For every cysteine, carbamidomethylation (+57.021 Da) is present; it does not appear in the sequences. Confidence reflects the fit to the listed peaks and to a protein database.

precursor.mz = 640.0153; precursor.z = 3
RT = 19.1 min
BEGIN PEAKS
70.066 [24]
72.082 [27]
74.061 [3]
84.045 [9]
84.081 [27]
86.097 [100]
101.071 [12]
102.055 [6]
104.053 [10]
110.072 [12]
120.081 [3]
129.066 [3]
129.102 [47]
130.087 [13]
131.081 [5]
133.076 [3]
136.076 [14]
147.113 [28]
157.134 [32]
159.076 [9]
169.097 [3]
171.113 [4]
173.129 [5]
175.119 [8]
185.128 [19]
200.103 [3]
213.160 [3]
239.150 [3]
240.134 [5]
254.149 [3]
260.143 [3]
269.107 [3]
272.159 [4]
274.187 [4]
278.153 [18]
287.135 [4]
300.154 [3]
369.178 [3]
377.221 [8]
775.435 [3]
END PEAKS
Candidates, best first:
1. LASAQKETGEKDALVVMK, 90%
Mods: none; Calculated monoisotopic mass: 1917.0241 Da; Precursor error: -0.0 ppm; Matched intensity: 80%; Measured neutral mass: 1917.024 Da
Marked peaks: 72.082 [immonium V], 74.061 [y1^2], 84.045 [immonium E-H2O], 84.081 [immonium K-NH3], 86.097 [immonium L/I], 101.071 [immonium Q], 102.055 [immonium E], 104.053 [immonium M], 129.102 [y1-H2O], 130.087 [y1-NH3], 131.081 [AS-CO internal], 147.113 [y1], 157.134 [a2], 159.076 [AS internal], 185.128 [b2], 200.103 [AQ internal], 213.160 [LV internal], 254.149 [b3-H2O], 260.143 [y2-H2O], 272.159 [b3], 278.153 [y2], 287.135 [SAQ internal], 300.154 [DAL internal], 377.221 [y3], 775.435 [y7]

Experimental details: Peptides were produced with trypsin as the protease. The instrument used was Q Exactive HF.